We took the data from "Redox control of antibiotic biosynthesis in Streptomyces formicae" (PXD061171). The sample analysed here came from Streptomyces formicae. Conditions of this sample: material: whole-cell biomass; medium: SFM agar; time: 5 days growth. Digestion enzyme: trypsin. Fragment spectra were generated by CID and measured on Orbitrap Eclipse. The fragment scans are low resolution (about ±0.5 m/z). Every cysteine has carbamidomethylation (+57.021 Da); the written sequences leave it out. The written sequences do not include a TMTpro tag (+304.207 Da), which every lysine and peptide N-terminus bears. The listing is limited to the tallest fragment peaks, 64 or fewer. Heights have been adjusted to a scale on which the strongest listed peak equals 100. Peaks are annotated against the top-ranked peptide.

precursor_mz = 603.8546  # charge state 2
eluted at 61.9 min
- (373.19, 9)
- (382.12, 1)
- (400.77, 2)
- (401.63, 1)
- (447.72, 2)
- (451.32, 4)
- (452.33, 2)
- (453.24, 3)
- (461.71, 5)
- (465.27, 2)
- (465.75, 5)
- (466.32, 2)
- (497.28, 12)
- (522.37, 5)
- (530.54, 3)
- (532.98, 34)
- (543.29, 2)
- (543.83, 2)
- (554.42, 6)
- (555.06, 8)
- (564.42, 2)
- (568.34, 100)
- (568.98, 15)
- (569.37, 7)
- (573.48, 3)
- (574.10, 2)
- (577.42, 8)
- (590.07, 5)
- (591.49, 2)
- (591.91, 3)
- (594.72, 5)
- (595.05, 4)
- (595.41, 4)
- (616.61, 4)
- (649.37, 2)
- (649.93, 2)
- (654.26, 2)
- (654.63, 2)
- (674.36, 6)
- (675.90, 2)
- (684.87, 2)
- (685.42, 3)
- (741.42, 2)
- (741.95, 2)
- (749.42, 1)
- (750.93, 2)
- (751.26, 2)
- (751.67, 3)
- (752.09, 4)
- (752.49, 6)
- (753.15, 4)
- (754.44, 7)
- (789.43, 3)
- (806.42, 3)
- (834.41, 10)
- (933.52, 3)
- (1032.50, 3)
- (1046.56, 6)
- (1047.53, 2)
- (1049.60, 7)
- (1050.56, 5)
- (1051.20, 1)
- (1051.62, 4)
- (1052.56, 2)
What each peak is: 373.19: y3, 532.98: b2, 674.36: y6, 789.43: y7, 834.41: b5, 933.52: b6, 1032.50: b7
Interpretation: IDSVDVVR
Estimated confidence: 0.98
Modifications: only the fixed ones
Formula: C46[13C]7H92N12[15N]2O17
Monoisotopic mass: 1205.6940 Da
Precursor error: +0.5 ppm
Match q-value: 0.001
Species: Streptomyces formicae
Observed mass: 1205.695 Da